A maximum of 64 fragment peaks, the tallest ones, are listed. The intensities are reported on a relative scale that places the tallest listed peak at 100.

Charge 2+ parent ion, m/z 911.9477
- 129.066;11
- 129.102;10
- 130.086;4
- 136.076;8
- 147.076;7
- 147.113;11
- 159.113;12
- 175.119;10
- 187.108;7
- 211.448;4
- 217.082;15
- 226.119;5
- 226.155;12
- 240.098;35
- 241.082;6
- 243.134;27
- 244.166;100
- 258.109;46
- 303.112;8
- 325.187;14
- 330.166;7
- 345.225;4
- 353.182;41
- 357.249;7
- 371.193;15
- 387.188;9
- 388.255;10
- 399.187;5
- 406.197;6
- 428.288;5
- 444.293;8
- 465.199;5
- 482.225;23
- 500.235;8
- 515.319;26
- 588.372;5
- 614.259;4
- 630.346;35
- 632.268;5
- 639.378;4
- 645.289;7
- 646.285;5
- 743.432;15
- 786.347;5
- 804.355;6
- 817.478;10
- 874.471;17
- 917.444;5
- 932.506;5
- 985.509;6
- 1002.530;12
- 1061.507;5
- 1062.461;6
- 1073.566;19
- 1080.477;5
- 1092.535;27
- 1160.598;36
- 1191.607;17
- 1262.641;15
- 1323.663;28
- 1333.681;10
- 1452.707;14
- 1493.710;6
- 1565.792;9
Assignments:
mz,ion
129.102,y1-H2O
130.086,y1-NH3
136.076,Imm-Y
147.113,y1
226.155,y2-H2O
240.098,b2-H2O
241.082,b2-NH3
243.134,internal-LE
244.166,y2
258.109,b2
353.182,b3-H2O
357.249,y3
371.193,b3
387.188,internal-IN[+0.9840]SA
406.197,internal-LEY
428.288,y4
482.225,b4-H2O
500.235,b4
515.319,y5
630.346,y6
645.289,b5-H2O
743.432,y7
874.471,y8
985.509,y9-NH3
1002.530,y9
1062.461,b9-H2O
1073.566,y10
1080.477,b9
1160.598,y11
1323.663,y12
1452.707,y13
1565.792,y14
Proposed peptides:
1. EQLEYSAQMIN[+0.9840]SAIPK, probability 0.99
Protein: Uptake hydrogenase large subunit (hoxG, P31891); Protein's organism: Cupriavidus necator; Observed mass: 1821.881 Da; Order not fixed by the main ion series: E1-Q2

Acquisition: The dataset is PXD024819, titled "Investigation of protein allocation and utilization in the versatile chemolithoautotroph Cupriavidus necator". Sample organism: Cupriavidus necator H16. Experimental condition: strain: H16 (DSM 428); genome: GCA_000009285.2; material: whole cells; setting: chemostat steady state; medium: minimal medium, ammonium limitation (fructose carbon source); dilution rate: 0.25 per hour. The peptides come from proteins digested with trypsin. The instrument in this experiment was Q Exactive HF; ions were fragmented by HCD.